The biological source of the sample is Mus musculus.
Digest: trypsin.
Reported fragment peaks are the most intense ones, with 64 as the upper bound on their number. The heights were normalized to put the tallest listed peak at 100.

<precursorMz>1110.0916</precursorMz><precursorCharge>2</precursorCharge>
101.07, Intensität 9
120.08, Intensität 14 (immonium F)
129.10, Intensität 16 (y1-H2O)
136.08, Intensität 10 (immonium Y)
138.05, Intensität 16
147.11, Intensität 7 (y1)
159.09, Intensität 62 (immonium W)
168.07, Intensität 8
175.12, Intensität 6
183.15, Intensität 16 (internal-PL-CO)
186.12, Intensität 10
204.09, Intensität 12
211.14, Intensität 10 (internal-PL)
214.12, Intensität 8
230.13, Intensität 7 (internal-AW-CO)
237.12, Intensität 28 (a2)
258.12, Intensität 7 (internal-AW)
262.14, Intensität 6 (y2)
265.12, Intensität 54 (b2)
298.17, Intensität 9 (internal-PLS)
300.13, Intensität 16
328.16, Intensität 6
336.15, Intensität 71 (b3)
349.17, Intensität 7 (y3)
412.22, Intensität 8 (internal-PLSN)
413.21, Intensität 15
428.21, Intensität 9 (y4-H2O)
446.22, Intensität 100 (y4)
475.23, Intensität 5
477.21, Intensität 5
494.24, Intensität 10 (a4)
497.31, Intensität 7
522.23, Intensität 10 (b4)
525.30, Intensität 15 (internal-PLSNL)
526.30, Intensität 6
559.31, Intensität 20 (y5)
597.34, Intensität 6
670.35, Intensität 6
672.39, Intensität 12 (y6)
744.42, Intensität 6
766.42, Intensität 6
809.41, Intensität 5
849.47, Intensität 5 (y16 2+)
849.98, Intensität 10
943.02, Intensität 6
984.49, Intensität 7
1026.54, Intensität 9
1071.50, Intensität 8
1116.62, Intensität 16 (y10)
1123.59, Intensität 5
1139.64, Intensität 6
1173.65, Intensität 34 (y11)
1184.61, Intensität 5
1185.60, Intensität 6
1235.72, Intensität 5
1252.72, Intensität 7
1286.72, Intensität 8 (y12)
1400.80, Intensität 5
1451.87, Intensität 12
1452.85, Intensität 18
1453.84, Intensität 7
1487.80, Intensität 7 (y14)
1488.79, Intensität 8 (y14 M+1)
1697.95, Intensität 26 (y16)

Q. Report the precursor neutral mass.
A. With 1.00728 as the proton mass, (m/z − 1.00728) × 2 = 2218.169 Da.

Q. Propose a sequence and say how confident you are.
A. TYAWPLSNLGPFTVLLPSDK [firm, 99%]

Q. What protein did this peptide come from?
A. Stabilin-2 (Stab2, Q8R4U0), residues 402 to 421.

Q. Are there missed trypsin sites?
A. No missed sites.

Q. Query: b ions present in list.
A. b2, b3 and b4.

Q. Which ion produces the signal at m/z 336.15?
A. The signal at m/z 336.15 is annotated b3: the first 3 residues (TYA), charge 1+.